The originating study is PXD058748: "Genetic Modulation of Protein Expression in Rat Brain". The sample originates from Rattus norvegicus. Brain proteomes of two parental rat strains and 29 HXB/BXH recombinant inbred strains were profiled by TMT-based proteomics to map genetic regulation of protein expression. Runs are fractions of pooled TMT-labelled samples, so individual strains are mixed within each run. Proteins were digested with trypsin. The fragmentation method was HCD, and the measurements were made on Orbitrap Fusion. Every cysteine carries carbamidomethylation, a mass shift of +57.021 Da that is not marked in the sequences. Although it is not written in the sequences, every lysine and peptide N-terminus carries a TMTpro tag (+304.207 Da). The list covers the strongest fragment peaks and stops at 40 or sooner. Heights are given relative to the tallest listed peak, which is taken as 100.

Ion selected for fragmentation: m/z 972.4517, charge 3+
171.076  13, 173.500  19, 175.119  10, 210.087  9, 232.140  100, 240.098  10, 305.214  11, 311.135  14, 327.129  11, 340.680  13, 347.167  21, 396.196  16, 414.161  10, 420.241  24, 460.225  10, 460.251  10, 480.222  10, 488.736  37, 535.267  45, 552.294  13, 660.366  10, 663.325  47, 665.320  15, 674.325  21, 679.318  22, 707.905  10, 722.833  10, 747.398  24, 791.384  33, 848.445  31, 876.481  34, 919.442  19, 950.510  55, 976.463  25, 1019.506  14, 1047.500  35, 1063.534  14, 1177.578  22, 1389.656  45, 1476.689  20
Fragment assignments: 175.12: y1, 232.14: y2, 347.17: y3, 460.25: y4, 660.37: y6, 747.40: y7, 848.45: y8, 1063.53: y10, 1177.58: y11, 1389.66: y13, 1476.69: y14, 420.24: b1, 535.27: b2, 663.33: b3, 791.38: b4, 919.44: b5, 976.46: b6, 1047.50: b7, 1019.51: a7, 327.13: internal PDN, 414.16: internal SPDN, 305.21: intact tag
Best candidate: DDQQQGASM(ox)GTSPDNSQTSSLIDGR, probability 90%
Mods: oxidation on M9
Elemental formula: C108[13C]7H188N34[15N]2O50S
Explained intensity: 64%
Bonds covered: 18 of 24
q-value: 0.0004
From protein: Long-chain-fatty-acid--CoA ligase ACSBG1 (Acsbg1, Q924N5)
Location: 23-47
Taxon: Rattus norvegicus
Observed mass: 2914.333 Da